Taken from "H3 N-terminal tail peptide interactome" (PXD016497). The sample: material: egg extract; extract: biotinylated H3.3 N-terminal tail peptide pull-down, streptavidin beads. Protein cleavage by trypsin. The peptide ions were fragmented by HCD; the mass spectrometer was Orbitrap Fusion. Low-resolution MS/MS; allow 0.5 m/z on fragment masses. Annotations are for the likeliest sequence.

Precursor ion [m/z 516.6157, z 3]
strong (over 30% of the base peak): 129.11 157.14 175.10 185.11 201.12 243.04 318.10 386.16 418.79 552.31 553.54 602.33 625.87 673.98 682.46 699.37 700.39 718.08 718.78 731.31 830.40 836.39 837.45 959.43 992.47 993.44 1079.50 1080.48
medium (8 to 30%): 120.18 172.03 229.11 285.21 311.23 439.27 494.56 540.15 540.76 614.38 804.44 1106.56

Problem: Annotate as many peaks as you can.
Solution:
157.14 → a(2) or y(1)-H2O
185.11 → b(2)
1079.50 → y(9)
836.39 → y(6)
418.79 → y(6) 2+
699.37 → y(5)
1080.48 → y(9) isotope
718.08 → y(13) 2+
682.46 → y(12) 2+
837.45 → y(6) isotope
552.31 → y(4)
175.10 → y(1)
992.47 → y(8)
700.39 → y(5) isotope
540.15 → y(9) 2+
120.18 → F immonium
439.27 → y(3)

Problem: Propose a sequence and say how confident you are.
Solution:
- IANGLSGVHFIYTR (99%)